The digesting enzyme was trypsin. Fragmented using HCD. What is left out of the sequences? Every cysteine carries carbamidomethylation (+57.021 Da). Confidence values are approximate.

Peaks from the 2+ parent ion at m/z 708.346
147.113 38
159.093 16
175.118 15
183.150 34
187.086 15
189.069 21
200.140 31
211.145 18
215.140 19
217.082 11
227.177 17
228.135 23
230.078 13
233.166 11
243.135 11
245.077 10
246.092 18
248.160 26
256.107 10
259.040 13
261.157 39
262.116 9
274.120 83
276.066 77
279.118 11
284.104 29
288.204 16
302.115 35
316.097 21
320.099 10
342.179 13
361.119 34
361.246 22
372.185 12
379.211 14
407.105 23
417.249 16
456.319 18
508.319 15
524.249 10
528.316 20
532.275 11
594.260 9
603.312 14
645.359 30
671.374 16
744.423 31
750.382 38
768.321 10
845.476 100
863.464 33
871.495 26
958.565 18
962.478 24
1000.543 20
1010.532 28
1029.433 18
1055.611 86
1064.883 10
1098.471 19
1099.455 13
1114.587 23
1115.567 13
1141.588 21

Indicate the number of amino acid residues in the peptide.
Peptide length = 11 residues.

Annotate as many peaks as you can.
y(1)	147.113
immonium W	159.093
y(2)	248.160
a(2)	274.120
b(2)-H2O	284.104
b(2)	302.115
y(3)	361.246
y(4)	508.319
y(5)	671.374
y(7)	871.495
y(8)	1000.543
y(9)	1114.587

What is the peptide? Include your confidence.
DWNESIYFITK (confidence 0.99)
Probably co-isolated: DCMFLFNVENK/2 at m/z 708.82, with y(2) 261.157, b(2) 276.066, b(3) 407.105, y(5) 603.312, y(6) 750.382, y(7) 863.464, y(8) 1010.532